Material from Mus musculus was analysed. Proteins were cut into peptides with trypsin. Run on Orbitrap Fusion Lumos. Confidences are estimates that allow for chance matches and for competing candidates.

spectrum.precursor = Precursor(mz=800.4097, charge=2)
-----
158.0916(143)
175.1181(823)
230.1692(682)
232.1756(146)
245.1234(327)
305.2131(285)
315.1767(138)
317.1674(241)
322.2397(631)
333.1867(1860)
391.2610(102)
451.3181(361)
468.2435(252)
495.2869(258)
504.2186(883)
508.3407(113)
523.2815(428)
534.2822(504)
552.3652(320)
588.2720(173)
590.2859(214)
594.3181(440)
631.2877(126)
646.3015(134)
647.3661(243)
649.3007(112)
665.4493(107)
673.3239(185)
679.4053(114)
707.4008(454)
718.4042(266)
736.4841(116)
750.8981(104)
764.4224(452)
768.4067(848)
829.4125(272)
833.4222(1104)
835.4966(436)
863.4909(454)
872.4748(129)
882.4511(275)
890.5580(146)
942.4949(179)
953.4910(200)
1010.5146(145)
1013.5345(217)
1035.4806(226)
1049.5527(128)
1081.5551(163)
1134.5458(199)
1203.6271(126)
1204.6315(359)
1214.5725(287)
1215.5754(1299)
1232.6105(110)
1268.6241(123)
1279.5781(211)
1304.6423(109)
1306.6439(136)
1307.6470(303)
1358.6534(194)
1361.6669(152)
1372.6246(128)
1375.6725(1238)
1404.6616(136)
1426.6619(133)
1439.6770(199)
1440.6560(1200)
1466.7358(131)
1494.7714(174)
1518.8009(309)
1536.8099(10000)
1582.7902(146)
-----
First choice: [+304.2071]-W[+31.9898]ALGVM[+15.9949]AADASR
ID confidence: 0.90
Modified residues: a TMTpro tag on the N-terminus, dioxidation on W1 and oxidation on M6; Share of listed intensity explained: 26%; Bond coverage: 9 of 11; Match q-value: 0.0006; Precursor neutral mass: 1598.805 Da
Fragment annotation:
158.0916  y1-NH3
175.1181  y1
245.1234  y2-NH3
305.2131  cleaved tag
315.1767  y3-H2O
333.1867  y3
495.2869  a1
523.2815  b1
590.2859  y6
594.3181  b2
673.3239  y7-CH4SO
679.4053  a3
707.4008  b3
764.4224  b4
768.4067  prec-CH4SO²⁺
829.4125  y9-CH4SO
835.4966  a5
863.4909  b5
942.4949  y10-CH4SO
1013.5345  y11-CH4SO
1081.5551  b7
1203.6271  b9-CH4SO